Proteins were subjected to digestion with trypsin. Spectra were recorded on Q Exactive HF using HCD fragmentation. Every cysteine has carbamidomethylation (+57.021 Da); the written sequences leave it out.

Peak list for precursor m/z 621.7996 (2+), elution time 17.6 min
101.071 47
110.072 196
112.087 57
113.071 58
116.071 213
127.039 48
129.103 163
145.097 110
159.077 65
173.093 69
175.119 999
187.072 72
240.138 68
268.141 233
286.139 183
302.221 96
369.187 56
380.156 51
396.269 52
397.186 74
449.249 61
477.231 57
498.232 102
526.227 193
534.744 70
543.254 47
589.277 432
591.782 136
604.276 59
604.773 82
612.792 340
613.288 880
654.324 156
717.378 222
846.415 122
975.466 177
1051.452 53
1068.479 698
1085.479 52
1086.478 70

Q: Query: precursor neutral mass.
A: 1241.585 Da, calculated as (m/z − 1.00728) × 2.

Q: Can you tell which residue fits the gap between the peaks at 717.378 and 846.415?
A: The spacing of 129.037 matches glutamate (E), whose residue mass is 129.043.

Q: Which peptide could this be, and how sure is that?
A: (-17.03)-QREEKPAMDR
Probability: 0.99

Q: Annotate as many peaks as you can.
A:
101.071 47 imm(Q)
110.072 196 ?
112.087 57 imm(R-NH3)
113.071 58 ?
116.071 213 ?
127.039 48 ?
129.103 163 ?
145.097 110 ?
159.077 65 ?
173.093 69 ?
175.119 999 y(1)
187.072 72 ?
240.138 68 ?
268.141 233 b(2)
286.139 183 y(5)-H2O 2+
302.221 96 ?
369.187 56 a(3)
380.156 51 b(3)-NH3
396.269 52 ?
397.186 74 b(3)
449.249 61 ?
477.231 57 b(8) 2+
498.232 102 a(4)
526.227 193 b(4)
534.744 70 b(9) 2+
543.254 47 ?
589.277 432 y(5)
591.782 136 ?
604.276 59 ?
604.773 82 ?
612.792 340 precursor-H2O 2+
613.288 880 precursor-NH3 2+
654.324 156 b(5)
717.378 222 y(6)
846.415 122 y(7)
975.466 177 y(8)
1051.452 53 b(9)-NH3
1068.479 698 b(9)
1085.479 52 ?
1086.478 70 ?